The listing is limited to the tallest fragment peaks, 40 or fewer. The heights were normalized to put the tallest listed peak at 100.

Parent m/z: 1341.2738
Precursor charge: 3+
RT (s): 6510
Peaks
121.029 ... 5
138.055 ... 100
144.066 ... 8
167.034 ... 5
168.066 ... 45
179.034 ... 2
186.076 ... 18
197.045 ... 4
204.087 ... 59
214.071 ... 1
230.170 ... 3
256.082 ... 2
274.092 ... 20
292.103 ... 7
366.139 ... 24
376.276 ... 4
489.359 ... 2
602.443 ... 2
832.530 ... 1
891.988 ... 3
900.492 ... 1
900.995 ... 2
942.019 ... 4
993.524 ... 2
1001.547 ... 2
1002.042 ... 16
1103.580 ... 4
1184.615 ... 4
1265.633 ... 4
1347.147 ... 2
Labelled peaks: no ion series assigned
Peptide call: unknown
Measured neutral mass: 4020.800 Da

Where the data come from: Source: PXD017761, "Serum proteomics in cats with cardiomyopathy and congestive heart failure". Sample from Felis catus. Experimental condition: material: serum. Proteins were digested with trypsin. Instrument of acquisition: Q Exactive.